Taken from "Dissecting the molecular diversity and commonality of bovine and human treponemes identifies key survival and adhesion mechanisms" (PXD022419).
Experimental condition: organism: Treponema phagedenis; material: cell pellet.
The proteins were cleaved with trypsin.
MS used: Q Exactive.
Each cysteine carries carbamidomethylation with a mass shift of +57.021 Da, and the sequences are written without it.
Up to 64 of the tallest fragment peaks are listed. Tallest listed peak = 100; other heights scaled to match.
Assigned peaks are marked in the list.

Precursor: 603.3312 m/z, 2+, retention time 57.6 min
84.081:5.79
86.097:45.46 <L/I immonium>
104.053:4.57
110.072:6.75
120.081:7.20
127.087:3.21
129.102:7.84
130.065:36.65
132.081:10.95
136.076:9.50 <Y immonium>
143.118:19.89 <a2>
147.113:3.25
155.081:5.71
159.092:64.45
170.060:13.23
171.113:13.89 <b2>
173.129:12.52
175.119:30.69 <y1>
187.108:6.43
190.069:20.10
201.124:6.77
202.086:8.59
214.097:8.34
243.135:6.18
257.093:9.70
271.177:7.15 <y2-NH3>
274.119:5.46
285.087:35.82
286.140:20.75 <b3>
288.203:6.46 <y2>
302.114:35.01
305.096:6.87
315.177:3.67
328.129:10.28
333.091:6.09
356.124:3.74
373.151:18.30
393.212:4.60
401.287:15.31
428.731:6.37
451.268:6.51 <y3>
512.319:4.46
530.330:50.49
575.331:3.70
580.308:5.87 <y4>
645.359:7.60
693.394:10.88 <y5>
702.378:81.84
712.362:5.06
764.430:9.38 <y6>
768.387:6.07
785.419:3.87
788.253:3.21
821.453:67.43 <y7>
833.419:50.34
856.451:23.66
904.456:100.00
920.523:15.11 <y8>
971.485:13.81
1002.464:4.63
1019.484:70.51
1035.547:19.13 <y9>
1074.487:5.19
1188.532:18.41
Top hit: GLDVGAIEYIR
Chance of being right: 99%
Mods: none | Chemical formula: C54H88N14O17 | Calculated monoisotopic mass: 1204.6452 Da | Mass error: +2.2 ppm | Bond coverage: 9 of 10 | Source protein: ABC transporter ATP-binding protein (yufO, A0A0B7GZ56) | Measured neutral mass: 1204.648 Da
Likely also present: WDAMGDELLR, 2+, precursor 603.28. Ions: b2 302.114, b3 373.151, y3 401.287, y4 530.330, y5 645.359, y6 702.378, y7 833.419, y8 904.456, y9 1019.484